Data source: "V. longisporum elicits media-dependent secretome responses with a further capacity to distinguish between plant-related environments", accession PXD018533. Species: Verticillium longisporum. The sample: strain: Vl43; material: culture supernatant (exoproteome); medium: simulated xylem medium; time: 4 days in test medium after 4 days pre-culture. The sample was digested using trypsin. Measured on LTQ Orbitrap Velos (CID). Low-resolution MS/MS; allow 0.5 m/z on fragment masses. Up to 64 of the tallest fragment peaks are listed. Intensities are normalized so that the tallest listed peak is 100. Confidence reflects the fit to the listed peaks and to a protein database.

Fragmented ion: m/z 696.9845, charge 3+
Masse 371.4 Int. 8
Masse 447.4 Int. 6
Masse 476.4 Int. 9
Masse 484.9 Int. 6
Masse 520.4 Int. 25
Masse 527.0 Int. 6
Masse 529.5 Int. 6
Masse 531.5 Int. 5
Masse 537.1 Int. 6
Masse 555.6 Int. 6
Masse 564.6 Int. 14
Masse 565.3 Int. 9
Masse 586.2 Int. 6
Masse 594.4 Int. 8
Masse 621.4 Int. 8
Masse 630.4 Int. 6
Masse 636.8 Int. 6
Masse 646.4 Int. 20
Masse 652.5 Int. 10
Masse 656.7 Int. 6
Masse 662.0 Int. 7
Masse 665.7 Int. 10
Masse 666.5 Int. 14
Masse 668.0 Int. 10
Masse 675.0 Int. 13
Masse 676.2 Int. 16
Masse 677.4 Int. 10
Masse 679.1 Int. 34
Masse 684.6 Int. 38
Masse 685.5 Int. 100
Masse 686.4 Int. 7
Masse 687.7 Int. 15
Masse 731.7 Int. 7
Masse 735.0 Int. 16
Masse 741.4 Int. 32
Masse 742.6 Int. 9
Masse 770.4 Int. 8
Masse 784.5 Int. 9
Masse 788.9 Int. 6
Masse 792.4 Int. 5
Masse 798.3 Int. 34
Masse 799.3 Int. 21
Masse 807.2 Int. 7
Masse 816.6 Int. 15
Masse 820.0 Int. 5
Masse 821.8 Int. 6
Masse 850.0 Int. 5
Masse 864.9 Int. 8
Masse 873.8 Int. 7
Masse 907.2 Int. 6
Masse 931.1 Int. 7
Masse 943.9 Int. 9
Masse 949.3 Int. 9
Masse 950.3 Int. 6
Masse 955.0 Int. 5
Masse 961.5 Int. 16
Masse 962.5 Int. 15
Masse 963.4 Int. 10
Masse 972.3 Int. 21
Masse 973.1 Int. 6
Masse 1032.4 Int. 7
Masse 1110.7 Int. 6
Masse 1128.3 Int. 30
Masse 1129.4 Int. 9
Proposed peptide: QSLYEYTTAAYGFM(+15.99)NWK
How sure: very high, 99%
Calculated mass: 2087.9299 Da; Precursor error: +0.9 ppm; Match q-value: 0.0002; Residues the ladder does not order: Q1-E5, T7-A9, F13-M14, N15-K17
Labelled peaks:
y3 447.4
b9-18^2 520.4
b10^2 564.6
y4 or y10-17^2 594.4
b5 621.4
b11^2 646.4
b12^2 675.0
y12^2 735.0
y5 741.4
b6 784.5
y6 798.3
y7 961.5
y8 1032.4